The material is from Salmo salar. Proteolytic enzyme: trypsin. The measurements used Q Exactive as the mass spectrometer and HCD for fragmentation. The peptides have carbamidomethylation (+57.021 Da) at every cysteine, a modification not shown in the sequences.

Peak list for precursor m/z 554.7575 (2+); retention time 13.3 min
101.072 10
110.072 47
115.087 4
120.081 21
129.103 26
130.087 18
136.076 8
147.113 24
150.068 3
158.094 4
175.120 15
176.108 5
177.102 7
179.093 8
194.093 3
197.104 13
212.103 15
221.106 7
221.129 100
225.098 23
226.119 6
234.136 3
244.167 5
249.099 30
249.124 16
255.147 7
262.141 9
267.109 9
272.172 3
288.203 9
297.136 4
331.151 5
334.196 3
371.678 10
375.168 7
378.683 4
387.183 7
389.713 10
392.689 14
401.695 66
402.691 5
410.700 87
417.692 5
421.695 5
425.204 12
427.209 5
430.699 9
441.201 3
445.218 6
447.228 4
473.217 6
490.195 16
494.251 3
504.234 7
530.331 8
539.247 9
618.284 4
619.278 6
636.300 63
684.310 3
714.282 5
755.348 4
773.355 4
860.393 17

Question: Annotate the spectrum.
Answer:
m/z 147.113: y1 +K
m/z 262.141: y2 +D
m/z 425.204: y3 +Y
m/z 539.247: y4 +N
m/z 636.300: y5 +P
m/z 773.355: y6 +H
m/z 387.183: y6^2
m/z 860.393: y7 +S
m/z 430.699: y7^2
m/z 504.234: y8^2 +F
m/z 249.124: b2 +TF
m/z 473.217: b4 +SH
m/z 684.310: b6 +PN
m/z 129.103: y1-H2O
m/z 130.087: y1-NH3
m/z 618.284: y5-H2O
m/z 619.278: y5-NH3
m/z 755.348: y6-H2O
m/z 421.695: y7-H2O^2
m/z 221.129: a2
m/z 445.218: a4
m/z 197.104: int(SH-CO)
m/z 212.103: int(PN)
m/z 225.098: int(SH)
m/z 375.168: int(PNY)
m/z 490.195: int(PNYD)
m/z 110.072: imm H
m/z 120.081: imm F
m/z 136.076: imm Y

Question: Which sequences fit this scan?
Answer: TFSHPNYDK
Estimated confidence: confident
Close rivals: none found

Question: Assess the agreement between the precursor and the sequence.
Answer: Theoretical m/z = 554.7565, thus error = +1.7 ppm.

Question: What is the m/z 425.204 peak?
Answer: The peak at m/z 425.204 is y3: the last 3 residues (YDK), charge 1+.

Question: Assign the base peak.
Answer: What appears at m/z 221.129 is a2, namely the first 2 residues (TF), charge 1+, minus CO.